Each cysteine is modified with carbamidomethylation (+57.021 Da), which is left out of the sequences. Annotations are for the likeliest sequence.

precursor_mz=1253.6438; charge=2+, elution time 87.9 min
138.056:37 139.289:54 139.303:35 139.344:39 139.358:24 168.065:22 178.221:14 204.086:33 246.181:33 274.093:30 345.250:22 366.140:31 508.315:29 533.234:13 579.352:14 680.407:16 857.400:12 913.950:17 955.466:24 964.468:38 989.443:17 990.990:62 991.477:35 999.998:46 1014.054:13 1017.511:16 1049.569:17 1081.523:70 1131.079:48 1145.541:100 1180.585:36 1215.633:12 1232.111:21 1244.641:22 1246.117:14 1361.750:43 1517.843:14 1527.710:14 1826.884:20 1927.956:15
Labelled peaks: 246.181 (y2 +VK) | 345.250 (y3 +V) | 508.315 (y4 +Y) | 579.352 (y5 +A) | 680.407 (y6 +T) | 1361.750 (y12) | 1517.843 (y13 +R) | 1014.054 (y17++) | 1049.569 (y18++ +A) | 1131.079 (y19++ +Y) | 989.443 (b9) | 1145.541 (b10 +R) | 1527.710 (b14) | 857.400 (b15++ +W) | 1826.884 (b16 +L) | 913.950 (b16++) | 1927.956 (b17 +T) | 964.468 (b17++) | 999.998 (b18++ +A) | 1081.523 (b19++ +Y) | 1180.585 (b21++ +VV) | 533.234 (b6-H2O) | 955.466 (b17-H2O++) | 990.990 (b18-H2O++) | 991.477 (b18-NH3++) | 1244.641 (precursor-H2O++)
Best hit: SSAYAAFQYRPPSTWLTAYVVK, probability 0.99
Elemental formula: C119H172N28O32
Calculated mass: 2505.2692 Da
Precursor error: +1.5 ppm
Protein match: Complement C3 (C3, Q2UVX4)
Residues: 1062-1083
Species: Bos taurus

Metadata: Species sampled: Mus musculus. Conditions of this sample: strain: MIN6; material: small extracellular vesicles from beta cells; treatment: pro-inflammatory cytokines. Proteins were proteolysed with trypsin. Setup: Orbitrap Fusion Lumos, HCD.